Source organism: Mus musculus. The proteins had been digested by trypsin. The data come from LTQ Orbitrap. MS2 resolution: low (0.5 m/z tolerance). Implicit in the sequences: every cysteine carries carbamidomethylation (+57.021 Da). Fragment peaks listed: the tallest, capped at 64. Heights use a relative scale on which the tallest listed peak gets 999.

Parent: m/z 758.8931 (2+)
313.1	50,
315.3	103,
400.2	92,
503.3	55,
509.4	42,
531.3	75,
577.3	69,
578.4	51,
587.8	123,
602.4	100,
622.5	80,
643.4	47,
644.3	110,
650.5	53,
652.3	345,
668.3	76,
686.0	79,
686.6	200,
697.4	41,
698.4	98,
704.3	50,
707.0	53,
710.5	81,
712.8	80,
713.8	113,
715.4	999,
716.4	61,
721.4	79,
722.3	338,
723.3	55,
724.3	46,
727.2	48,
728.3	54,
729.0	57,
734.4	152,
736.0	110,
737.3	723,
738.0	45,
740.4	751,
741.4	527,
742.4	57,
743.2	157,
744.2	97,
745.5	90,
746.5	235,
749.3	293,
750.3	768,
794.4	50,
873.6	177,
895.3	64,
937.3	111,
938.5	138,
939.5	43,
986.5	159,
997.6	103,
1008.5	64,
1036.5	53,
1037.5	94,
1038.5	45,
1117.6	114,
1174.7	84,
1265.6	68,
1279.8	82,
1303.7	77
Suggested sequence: NVWMINHLQEAR[Label:13C(6)]
Reliability: 0.99
Mods: a heavy SILAC label on R12
Elemental formula: C60[13C]6H103N21O18S
Precursor error: +0.3 ppm
Matched intensity: 24%
Backbone bonds with an ion: 7 of 11
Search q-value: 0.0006
Organism: Mus musculus
Neutral mass: 1515.772 Da
Order taken from the database: N1-V2, N6-H7, Q9-E10, A11-R12
Identified fragments: 400.2 [b3] | 503.3 [a4] | 509.4 [y4] | 531.3 [b4] | 622.5 [y5] | 644.3 [b5] | 652.3 [y10 2+] | 740.4 [b6-H2O] | 873.6 [y7] | 895.3 [b7] | 986.5 [y8] | 1008.5 [b8] | 1117.6 [y9] | 1265.6 [b10] | 1303.7 [y10]